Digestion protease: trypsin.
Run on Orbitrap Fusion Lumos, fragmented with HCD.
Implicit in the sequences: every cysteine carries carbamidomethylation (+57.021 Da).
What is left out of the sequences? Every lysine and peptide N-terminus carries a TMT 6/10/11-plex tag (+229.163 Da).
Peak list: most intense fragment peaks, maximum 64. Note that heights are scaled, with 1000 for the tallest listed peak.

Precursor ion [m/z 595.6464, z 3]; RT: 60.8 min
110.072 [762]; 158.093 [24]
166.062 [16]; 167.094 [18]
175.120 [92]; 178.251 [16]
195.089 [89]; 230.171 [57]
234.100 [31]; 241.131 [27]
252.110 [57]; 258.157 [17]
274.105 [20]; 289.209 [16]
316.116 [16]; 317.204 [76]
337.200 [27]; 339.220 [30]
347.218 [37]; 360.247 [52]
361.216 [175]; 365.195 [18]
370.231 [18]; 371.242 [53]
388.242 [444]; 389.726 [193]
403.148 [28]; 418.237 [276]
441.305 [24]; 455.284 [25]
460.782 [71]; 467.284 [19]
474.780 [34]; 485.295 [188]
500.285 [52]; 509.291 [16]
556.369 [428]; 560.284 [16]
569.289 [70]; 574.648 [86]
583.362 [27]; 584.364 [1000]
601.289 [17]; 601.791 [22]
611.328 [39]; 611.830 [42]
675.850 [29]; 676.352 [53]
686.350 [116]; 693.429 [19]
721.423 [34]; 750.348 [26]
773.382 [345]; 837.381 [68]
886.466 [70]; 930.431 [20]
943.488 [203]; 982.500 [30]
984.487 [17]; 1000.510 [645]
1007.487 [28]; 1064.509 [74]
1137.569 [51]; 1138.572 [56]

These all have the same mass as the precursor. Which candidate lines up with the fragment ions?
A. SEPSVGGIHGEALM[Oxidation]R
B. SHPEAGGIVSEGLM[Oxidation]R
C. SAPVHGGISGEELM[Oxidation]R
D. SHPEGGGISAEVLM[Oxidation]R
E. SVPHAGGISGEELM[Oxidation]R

(C)
The number of matched b and y ions is 3 for A, 3 for B, 17 for C, 3 for D and 13 for E.

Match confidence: firm
Explained peaks: y1 at 175.120, y6 at 750.348, y7 at 837.381, y9 at 1007.487, y10 at 1064.509, y11(2+) at 601.289, b1 at 317.204, b2 at 388.242, b3 at 485.295, b4 at 584.364, b5 at 721.423, b5(2+) at 361.216, b6(2+) at 389.726, b7(2+) at 418.237, b8(2+) at 474.780, b11(2+) at 611.328, b12(2+) at 675.850, y1-17 at 158.093, y2-64 at 258.157, y3-64 at 371.242, y4-64 at 500.285, y6-64 at 686.350, y7-64 at 773.382, y8-64 at 886.466, y9-64 at 943.488, y10-64 at 1000.510, y11-64 at 1137.569, y11-64(2+) at 569.289, b2-18 at 370.231, b3-18 at 467.284, b9-18(2+) at 509.291, a1 at 289.209, a2 at 360.247, a4 at 556.369, a5 at 693.429, int. HG-28 at 167.094, int. HG at 195.089, int. HGG at 252.110, int. SGE at 274.105, int. GEE at 316.116, int. HGGI at 365.195, int. SGEE at 403.148, imm(H) at 110.072, tag ion at 230.171, y11(2+)+i at 601.791, b11(2+)+i at 611.830, y11-64+i at 1138.572